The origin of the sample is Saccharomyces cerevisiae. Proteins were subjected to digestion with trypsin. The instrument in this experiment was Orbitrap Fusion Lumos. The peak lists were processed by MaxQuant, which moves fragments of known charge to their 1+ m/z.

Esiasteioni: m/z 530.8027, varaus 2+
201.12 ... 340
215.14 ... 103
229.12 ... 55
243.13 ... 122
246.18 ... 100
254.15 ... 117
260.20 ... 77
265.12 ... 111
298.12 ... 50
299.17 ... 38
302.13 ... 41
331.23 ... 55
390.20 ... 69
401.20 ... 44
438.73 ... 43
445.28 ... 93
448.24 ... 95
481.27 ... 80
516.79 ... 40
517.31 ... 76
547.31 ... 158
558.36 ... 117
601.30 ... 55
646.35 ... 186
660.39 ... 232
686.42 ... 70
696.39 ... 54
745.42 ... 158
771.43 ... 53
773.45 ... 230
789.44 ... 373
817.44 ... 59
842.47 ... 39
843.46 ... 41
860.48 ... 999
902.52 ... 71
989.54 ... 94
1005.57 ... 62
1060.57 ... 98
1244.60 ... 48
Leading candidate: SLSSQLNALK (0.99)
Modified residues: none
Molecular formula: C45H81N13O16
Error: -1.5 ppm
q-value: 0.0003
Source protein: Golgin IMH1 (IMH1, Q06704)
Position in protein: 802-811
Precursor neutral mass: 1059.591 Da
Matched peaks: y2 260.20; y3 331.23; y4 445.28; y5 558.36; y6 686.42; y7 773.45; y8 860.48; b2 201.12; y8-H2O 842.47; y8-NH3 843.46; internal-LNA 299.17